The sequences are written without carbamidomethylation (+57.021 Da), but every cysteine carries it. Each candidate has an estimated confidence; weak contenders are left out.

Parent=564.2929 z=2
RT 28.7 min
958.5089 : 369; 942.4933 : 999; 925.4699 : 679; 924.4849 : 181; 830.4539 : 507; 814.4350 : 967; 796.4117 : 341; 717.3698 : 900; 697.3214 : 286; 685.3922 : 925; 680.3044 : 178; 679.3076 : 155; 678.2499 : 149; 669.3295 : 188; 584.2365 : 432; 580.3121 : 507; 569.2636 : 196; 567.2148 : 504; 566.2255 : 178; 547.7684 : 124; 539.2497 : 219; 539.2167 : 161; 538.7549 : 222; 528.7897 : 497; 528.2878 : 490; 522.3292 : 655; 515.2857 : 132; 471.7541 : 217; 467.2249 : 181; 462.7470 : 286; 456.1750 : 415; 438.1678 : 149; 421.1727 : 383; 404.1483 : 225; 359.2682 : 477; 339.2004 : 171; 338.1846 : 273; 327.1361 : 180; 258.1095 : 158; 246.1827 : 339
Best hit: GQQEYYIVK
Confidence: 0.99
Runners-up: none
Modified residues: none | Theoretical neutral mass: 1126.5659 Da | Precursor error: +4.8 ppm | Matched intensity: 52% | Bonds covered: 6 of 8 | Neutral mass: 1126.571 Da | Residues whose order the peaks leave open: G1-Q2, V8-K9
Fragment matches: 246.1827: y2 | 258.1095: internal QE | 327.1361: internal YY | 359.2682: y3 | 421.1727: internal QEY | 438.1678: internal EYY-H2O | 456.1750: internal EYY | 462.7470: y7-H2O 2+ | 471.7541: y7 2+ | 522.3292: y4 | 569.2636: internal EYYI | 584.2365: internal QEYY | 685.3922: y5 | 814.4350: y6 | 924.4849: y7-H2O | 925.4699: y7-NH3 | 942.4933: y7

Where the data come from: This one is from Adineta vaga. The proteins were cleaved with trypsin. Note that the instrument was timsTOF Pro.